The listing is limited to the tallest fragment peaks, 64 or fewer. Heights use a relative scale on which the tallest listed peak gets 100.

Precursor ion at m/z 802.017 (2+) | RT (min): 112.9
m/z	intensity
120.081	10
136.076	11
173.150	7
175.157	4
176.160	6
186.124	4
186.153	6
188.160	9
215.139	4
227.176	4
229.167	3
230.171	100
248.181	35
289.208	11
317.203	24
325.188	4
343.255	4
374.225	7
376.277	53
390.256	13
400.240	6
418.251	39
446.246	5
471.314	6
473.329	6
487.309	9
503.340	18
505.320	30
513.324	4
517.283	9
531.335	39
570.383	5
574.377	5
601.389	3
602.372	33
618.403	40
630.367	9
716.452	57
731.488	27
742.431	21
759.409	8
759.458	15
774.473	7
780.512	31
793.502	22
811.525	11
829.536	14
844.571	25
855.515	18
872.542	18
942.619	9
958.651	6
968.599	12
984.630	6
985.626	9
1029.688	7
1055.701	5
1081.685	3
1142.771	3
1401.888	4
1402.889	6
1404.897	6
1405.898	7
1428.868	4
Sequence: (+229.16)-STLAR(+0.98)LILEK(+229.16)
Reliability: 90%
Modifications: a TMT 6/10/11-plex tag on the N-terminus, citrullination on R5 and a TMT 6/10/11-plex tag on K10; Formula: C67[13C]8H133N15[15N]2O20; Calculated mass: 1602.0122 Da; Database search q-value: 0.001; From protein: 2',3'-cyclic-nucleotide 3'-phosphodiesterase (Cnp, P16330); Residues: 64-73; Taxon: Mus musculus; Neutral mass: 1602.019 Da; Stretches of unproven order: none
Peak labels:
120.081	10	?
136.076	11	?
173.150	7	?
175.157	4	?
176.160	6	?
186.124	4	?
186.153	6	?
188.160	9	?
215.139	4	internal-TL
227.176	4	internal-LI
229.167	3	?
230.171	100	whole tag
248.181	35	?
289.208	11	a1
317.203	24	b1
325.188	4	?
343.255	4	?
374.225	7	?
376.277	53	y1
390.256	13	a2
400.240	6	b2-H2O
418.251	39	b2
446.246	5	?
471.314	6	?
473.329	6	?
487.309	9	y2-H2O
503.340	18	a3
505.320	30	y2
513.324	4	b3-H2O
517.283	9	?
531.335	39	b3
570.383	5	?
574.377	5	a4
601.389	3	?
602.372	33	b4
618.403	40	y3
630.367	9	?
716.452	57	?
731.488	27	y4
742.431	21	b5-NH3
759.409	8	?
759.458	15	b5
774.473	7	?
780.512	31	?
793.502	22	p-NH3^2
811.525	11	?
829.536	14	?
844.571	25	y5
855.515	18	b6-NH3
872.542	18	b6
942.619	9	?
958.651	6	?
968.599	12	b7-NH3
984.630	6	y6-NH3
985.626	9	b7
1029.688	7	?
1055.701	5	?
1081.685	3	b8-NH3
1142.771	3	?
1401.888	4	?
1402.889	6	?
1404.897	6	?
1405.898	7	?
1428.868	4	?

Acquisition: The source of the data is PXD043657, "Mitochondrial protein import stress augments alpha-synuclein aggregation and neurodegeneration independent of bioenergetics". The analysed material came from Mus musculus. Recorded for this sample: material: spinal cord, Triton X-100 insoluble fraction; extract: 0.5% Triton X-100 insoluble fraction. Protease for the digest: trypsin. The experiment used Orbitrap Fusion Lumos as its mass spectrometer.